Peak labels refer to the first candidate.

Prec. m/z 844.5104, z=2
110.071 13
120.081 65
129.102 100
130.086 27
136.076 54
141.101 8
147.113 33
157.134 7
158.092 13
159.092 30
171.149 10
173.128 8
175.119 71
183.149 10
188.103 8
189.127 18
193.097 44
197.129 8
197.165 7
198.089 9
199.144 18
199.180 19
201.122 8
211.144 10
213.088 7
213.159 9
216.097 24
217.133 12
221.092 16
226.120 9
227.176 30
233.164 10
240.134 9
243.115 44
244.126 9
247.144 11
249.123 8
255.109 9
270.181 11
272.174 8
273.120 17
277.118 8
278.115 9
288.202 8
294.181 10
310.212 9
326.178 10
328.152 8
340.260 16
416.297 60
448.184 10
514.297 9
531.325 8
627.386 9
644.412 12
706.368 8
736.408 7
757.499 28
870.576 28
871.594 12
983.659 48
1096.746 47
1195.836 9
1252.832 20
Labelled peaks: y1 175.119, y2 288.202, y3 416.297, y4 531.325, y5 644.412, y6 757.499, y7 870.576, y8 983.659, y9 1096.746, y11 1252.832, b2 221.092, y1-NH3 158.092, y4-NH3 514.297, y5-NH3 627.386, a2 193.097, NTG-H2O internal 255.109, GVI internal 270.181, NTG internal 273.120, ILL internal 340.260, imm(Y) 136.076
Rank 1: GYNTGVILLLLDKLR [0.99]
Mods: none; Chemical formula: C78H134N20O21; Theoretical neutral mass: 1687.0032 Da; Mass error: +1.8 ppm; Cleavages seen: 11 of 14

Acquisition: Experimental condition: run type: standard. Fragmentation type: HCD. Material: synthetic peptides.